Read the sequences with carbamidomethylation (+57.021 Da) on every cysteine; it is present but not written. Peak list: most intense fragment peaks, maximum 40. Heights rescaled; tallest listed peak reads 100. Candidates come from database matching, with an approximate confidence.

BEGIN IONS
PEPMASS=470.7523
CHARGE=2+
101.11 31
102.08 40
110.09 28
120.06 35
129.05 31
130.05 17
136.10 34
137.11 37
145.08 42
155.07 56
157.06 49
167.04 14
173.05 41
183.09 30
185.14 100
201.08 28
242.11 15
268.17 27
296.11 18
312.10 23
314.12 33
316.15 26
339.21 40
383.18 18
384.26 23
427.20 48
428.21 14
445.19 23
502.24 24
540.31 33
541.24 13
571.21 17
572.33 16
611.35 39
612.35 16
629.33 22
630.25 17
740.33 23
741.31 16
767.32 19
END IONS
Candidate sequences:
1) EAEALIER(+10.01) 99%
Chemical formula: C33[13C]6H67N7[15N]4O15 | Theoretical neutral mass: 939.4901 Da | Error: -0.0 ppm | Intensity explained: 45% | Source protein: Vacuolar protein sorting-associated protein 52 homolog (VPS52, Q8N1B4) | Species: Homo sapiens | Observed mass: 939.490 Da | Order not fixed by the main ion series: E1-A2
Fragment matches:
185.14,y1
427.20,y3
173.05,a2
102.08,a1
611.35,y5
540.31,y4
314.12,y2
183.09,b2-H2O
201.08,b2
740.33,y6
312.10,b3-H2O
383.18,b4-H2O
296.11,y2-H2O
612.35,y5 iso1
428.21,y3 iso1
167.04,y1-H2O
541.24,y4 iso1

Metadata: Origin (species): Homo sapiens. Measured on Orbitrap Fusion. The fragment scans are low resolution (about ±0.5 m/z).